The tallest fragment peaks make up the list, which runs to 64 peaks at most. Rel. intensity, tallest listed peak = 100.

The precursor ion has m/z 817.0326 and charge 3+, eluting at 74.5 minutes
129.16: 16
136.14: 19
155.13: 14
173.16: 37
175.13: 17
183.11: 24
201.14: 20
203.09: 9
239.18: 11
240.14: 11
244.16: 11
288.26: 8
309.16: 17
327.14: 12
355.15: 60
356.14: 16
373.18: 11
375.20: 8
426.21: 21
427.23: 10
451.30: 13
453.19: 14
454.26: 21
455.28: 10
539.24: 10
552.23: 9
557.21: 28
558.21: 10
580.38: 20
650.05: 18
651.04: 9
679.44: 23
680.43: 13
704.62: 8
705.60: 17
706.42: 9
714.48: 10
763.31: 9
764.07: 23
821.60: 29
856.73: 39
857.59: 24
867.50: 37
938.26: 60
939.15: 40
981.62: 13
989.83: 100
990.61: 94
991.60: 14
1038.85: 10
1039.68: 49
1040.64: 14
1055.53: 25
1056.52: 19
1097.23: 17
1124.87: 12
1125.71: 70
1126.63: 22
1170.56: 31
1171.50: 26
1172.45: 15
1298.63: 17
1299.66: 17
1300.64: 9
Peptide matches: {"EAGDVCYADVQKDGMGMVEYLR": "99%"}
Mods: none
Formula: C103H161N27O36S3
Calculated monoisotopic mass: 2448.0760 Da
Precursor error: +0.0 ppm
Intensity explained: 52%
Backbone bonds with an ion: 15 of 21
From protein: Serine/arginine-rich splicing factor 9 (Srsf9, Q9D0B0)
Species: Mus musculus
Order taken from the database: E1-A2, G3-D4, A8-D9, V10-Q11, G14-M15, G16-M17
Peak assignments: y1 +R = 175.13, y2 +L = 288.26, y3 +Y = 451.30, y4 +E = 580.38, y5 +V = 679.44, y7 +GM = 867.50, y9 +GM = 1055.53, y10 +D = 1170.56, y11 +K = 1298.63, y11++ = 650.05, y13++ +VQ = 763.31, y15++ +AD = 856.73, y16++ +Y = 938.26, y17++ +C = 989.83, b2 +EA = 201.14, b4 +GD = 373.18, b2-H2O = 183.11, b3-H2O = 240.14, b4-H2O = 355.15, b5-H2O = 454.26, b6-H2O = 557.21, a2 = 173.16, Y immonium = 136.14, b4-H2O isotope = 356.14, b6-H2O isotope = 558.21, y5 isotope = 680.43, y9 isotope = 1056.52, y10 isotope = 1171.50, y11 isotope = 1299.66

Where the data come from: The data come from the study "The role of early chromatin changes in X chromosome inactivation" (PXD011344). The material is from Mus musculus. Protease for the digest: trypsin. Peptides were fragmented with HCD and the spectra were recorded on Orbitrap Fusion. Low-resolution MS/MS; allow 0.5 m/z on fragment masses.